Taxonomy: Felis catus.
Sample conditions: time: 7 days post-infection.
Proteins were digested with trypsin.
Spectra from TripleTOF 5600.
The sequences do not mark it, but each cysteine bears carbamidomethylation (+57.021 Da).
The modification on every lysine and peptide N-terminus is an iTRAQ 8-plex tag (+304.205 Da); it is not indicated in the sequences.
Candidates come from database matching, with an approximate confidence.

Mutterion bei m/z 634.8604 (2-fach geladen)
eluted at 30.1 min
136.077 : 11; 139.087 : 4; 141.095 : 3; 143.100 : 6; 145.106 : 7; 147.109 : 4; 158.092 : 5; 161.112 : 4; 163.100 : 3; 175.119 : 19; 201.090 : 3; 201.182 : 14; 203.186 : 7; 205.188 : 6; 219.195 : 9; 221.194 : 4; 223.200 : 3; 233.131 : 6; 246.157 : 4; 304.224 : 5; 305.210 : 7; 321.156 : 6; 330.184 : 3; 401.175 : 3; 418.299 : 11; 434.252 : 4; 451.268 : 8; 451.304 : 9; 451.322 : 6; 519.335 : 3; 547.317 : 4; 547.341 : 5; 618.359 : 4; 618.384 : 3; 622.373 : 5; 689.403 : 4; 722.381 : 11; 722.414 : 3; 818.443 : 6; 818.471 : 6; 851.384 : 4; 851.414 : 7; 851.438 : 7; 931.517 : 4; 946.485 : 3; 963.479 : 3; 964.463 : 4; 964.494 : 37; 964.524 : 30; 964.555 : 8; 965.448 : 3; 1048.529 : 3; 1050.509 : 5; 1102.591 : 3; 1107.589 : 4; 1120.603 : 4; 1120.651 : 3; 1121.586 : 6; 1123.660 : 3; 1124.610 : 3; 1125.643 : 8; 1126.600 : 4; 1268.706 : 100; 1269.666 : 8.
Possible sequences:
1) LEAAELYR (secure, 99%)
Calculated mass: 1267.7079 Da
Mass error: -1.3 ppm
Explained intensity: 20%
Bond coverage: 6 of 7
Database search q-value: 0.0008
Protein's organism: Felis catus
Residues the ladder does not order: L6-Y7
Peaks accounted for: imm. Y = 136.077, y1-NH3 = 158.092, y1 = 175.119, y2-NH3 = 321.156, b1 = 418.299, y3 = 451.268, a2 = 519.335, b2 = 547.341, b3 = 618.384, b4 = 689.403, y6 = 722.381, b5 = 818.443, y7 = 851.414